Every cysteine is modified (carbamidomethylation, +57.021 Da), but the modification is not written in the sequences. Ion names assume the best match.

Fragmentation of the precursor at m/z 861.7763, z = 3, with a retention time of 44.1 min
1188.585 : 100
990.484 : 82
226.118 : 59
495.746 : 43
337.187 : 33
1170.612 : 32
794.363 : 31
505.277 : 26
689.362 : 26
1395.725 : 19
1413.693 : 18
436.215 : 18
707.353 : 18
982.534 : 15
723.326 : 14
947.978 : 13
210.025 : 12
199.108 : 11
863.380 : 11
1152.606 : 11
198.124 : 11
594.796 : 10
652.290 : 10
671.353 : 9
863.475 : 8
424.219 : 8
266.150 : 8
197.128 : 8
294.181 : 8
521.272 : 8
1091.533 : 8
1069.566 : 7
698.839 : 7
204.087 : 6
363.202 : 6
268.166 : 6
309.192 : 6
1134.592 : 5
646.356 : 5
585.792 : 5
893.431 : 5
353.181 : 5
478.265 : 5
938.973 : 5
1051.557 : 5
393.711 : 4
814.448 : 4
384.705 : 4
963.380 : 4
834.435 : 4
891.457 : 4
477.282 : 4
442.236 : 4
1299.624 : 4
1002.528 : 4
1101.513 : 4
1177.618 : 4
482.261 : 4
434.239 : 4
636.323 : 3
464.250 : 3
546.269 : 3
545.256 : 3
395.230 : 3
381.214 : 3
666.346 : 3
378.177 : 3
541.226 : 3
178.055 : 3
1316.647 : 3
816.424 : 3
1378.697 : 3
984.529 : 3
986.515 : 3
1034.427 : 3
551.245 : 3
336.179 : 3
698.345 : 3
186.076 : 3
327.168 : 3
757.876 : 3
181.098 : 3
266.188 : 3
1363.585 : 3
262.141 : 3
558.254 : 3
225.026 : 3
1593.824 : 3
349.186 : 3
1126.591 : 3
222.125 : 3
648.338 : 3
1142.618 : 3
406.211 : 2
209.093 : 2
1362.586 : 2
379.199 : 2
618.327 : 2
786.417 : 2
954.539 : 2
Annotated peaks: 349.186 (y3), 436.215 (y4), 551.245 (y5), 652.290 (y6), 723.326 (y7), 794.363 (y8), 893.431 (y9), 990.484 (y10), 495.746 (y10++), 1091.533 (y11), 546.269 (y11++), 1188.585 (y12), 594.796 (y12++), 1316.647 (y13), 1413.693 (y14), 707.353 (y14++), 757.876 (y15++), 947.978 (y19++), 266.150 (b3), 337.187 (b4), 434.239 (b5), 505.277 (b6), 689.362 (b8), 786.417 (b9), 982.534 (b11), 1069.566 (b12), 1170.612 (b13), 1395.725 (b15), 1593.824 (b17), 585.792 (y12-H2O++), 1299.624 (y13-NH3), 698.345 (y14-H2O++), 698.839 (y14-NH3++), 938.973 (y19-H2O++), 671.353 (b8-H2O), 1051.557 (b12-H2O), 1152.606 (b13-H2O), 1378.697 (b15-NH3), 309.192 (a4), 477.282 (a6), 954.539 (a11), 1142.618 (a13), 181.098 (internal-TP-H2O), 197.128 (internal-PV), 198.124 (internal-PQ-CO), 199.108 (internal-TP), 226.118 (internal-PQ), 268.166 (internal-PVA), 294.181 (internal-PPV), 327.168 (internal-TPQ), 353.181 (internal-PAPS), 379.199 (internal-PSPP), 381.214 (internal-SPPV), 395.230 (internal-PTPV), 424.219 (internal-TPQP), 478.265 (internal-PSPPV), 482.261 (internal-PPVST), 521.272 (internal-PQPTP)
Candidates, best first:
  PAPAPAPSPPVSTPQPTPVAATDSSSR | 99%
Backbone bonds with an ion: 20 of 26
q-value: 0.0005
Source protein: UV excision repair protein RAD23 (PLOB_00030970, A0ABN8MZD1)
Residues: 79-105

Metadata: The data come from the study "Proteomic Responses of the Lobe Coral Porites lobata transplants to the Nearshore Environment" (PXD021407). Sampled organism(s): Porites lobata. Sample details: material: coral fragment; extract: host S9 post-mitochondrial protein fraction, tryptic digest. Enzymatic digestion was performed using trypsin. Instrument: Q Exactive, HCD.